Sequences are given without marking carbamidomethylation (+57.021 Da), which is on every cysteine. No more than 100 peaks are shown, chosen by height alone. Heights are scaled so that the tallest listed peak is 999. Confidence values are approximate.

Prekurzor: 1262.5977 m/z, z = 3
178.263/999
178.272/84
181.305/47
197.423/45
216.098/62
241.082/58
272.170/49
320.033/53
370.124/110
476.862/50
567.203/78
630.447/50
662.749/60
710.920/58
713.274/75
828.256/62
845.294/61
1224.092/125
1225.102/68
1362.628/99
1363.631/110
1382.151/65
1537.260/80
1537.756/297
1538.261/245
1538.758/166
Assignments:
mz,ion
272.17,y2 +PR
1362.63,y12
1224.09,y24++
1537.26,y30++
241.08,b2 +[Gln->pyro-Glu]-QE
370.12,b3 +E
713.27,b6 +SQQ
567.20,b5-H2O
1363.63,y12 isotope
Top candidate: [Gln->pyro-Glu]-QEESQQPLTDLSPAGVTVLGAFGDSPTPTPDHEEPR
Assignment confidence: 0.60
Other possibilities: something unlisted [0.40]
Neutral mass: 3784.771 Da

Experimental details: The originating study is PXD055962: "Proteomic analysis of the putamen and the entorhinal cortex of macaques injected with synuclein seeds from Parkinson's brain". Experimental condition: organism: Papio (baboon). Peptides were generated by digestion with trypsin. Acquisition details: instrument Orbitrap Fusion Lumos, fragmentation HCD.